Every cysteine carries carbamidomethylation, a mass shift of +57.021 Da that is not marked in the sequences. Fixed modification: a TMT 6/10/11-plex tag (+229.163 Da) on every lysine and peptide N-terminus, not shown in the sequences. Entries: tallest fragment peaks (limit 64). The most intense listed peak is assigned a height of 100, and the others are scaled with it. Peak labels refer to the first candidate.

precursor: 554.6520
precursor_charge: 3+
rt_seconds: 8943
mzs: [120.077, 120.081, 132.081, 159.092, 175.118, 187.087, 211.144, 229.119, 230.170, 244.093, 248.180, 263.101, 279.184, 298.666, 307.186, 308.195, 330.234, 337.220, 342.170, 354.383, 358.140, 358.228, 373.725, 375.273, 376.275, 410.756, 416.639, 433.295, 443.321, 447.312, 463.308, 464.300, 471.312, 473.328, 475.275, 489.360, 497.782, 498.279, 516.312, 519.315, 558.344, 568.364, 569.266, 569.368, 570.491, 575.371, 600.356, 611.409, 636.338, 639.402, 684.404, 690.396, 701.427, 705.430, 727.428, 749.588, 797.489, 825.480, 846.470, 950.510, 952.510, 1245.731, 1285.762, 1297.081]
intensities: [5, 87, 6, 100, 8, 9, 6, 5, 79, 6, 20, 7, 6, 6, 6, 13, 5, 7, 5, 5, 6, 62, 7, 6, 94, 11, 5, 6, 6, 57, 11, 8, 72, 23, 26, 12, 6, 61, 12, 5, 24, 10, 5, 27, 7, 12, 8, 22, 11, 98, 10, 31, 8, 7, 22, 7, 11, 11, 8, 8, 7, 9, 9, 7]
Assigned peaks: y1 +K = 376.275, y2 +A = 447.312, y3 +Q = 575.371, y4 +D = 690.396, b1 +Q = 358.228, b2 +L = 471.312, b3 +P = 568.364, b4 +A = 639.402, b5 +W = 825.480, y3-NH3 = 558.344, a1 = 330.234, a2 = 443.321, a4 = 611.409, a5 = 797.489, int LP = 211.144, int DQ = 244.093, int FD = 263.101, imm(F) = 120.081, imm(W) = 159.092, tag ion = 230.170
Peptide: QLPAWFDQAK - 99%
PTMs: only the fixed ones; Mass error: -0.1 ppm; Explained intensity: 63%; Bonds covered: 9 of 9; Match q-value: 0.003; Protein's organism: Homo sapiens; Observed mass: 1660.934 Da; Residues whose order the peaks leave open: none

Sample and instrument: The sample under study is from Homo sapiens. Sample details: material: lung tissue; clinical group: never-smoker lung adenocarcinoma without EGFR or ALK alteration; extract: tryptic peptides, high-pH reversed-phase fraction, global proteome; fraction: 12. Protein digestion was performed with trypsin. Instrument: Q Exactive (fragmentation by HCD).